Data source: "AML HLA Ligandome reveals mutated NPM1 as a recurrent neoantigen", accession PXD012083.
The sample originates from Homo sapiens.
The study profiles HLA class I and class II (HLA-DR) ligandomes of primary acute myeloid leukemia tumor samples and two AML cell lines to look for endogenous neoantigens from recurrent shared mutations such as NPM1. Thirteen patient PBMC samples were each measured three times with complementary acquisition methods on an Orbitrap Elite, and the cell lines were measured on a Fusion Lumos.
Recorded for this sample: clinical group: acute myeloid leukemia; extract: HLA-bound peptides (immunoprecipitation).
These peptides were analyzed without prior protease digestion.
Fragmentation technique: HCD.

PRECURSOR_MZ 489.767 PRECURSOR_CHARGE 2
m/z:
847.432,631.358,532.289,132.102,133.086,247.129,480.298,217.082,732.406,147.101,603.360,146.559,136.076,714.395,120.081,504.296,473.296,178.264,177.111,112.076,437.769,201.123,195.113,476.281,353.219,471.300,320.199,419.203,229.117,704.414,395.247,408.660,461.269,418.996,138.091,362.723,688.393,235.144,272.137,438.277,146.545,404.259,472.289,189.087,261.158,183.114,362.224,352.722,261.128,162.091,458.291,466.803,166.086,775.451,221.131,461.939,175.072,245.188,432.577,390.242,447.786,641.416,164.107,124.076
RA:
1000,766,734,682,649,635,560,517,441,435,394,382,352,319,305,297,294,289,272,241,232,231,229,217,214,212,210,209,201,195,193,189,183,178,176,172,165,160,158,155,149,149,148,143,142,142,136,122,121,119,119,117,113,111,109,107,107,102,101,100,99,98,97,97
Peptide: DRFIVTDL (prob. 0.99)
Modifications: none
Formula: C44H71N11O14
Matched intensity: 39%
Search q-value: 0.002
Protein's organism: Homo sapiens
Explained peaks: 132.102 (y1) | 247.129 (y2) | 272.137 (b2) | 419.203 (b3) | 532.289 (b4) | 631.358 (b5) | 732.406 (b6) | 847.432 (b7) | 229.117 (y2-H2O) | 714.395 (b6-H2O) | 504.296 (a4) | 603.360 (a5) | 704.414 (a6) | 120.081 (imm F)